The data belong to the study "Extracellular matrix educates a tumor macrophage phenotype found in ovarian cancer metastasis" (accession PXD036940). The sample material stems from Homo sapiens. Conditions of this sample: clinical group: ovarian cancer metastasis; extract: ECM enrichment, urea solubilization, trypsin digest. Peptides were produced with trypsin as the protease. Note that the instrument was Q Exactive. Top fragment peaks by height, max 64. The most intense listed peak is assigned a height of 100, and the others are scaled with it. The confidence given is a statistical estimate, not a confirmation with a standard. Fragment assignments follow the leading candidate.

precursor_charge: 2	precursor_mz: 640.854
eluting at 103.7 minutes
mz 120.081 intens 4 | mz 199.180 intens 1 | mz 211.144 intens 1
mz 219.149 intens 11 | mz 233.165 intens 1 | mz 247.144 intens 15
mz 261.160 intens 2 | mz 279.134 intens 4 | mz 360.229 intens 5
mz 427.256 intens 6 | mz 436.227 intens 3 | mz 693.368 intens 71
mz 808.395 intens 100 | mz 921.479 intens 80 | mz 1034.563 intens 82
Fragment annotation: 436.227 y(3) +NFR; 693.368 y(6) +GSI; 808.395 y(7) +D; 921.479 y(8) +L; 1034.563 y(9) +L; 247.144 b(2) +VF; 360.229 b(3) +L; 219.149 a(2); 233.165 int FL-CO; 261.160 int FL; 120.081 Imm-F
Peptide: VFLLDGSINFR
Estimated confidence: confident
Molecular formula: C60H93N15O16; Calculated monoisotopic mass: 1279.6925 Da; Bonds covered: 5 of 10; Protein match: Collagen alpha-3(VI) chain (COL6A3, P12111); Residues: 1641-1651; Protein's organism: Homo sapiens; Neutral mass: 1279.693 Da; Cleavage: one end was not made by the enzyme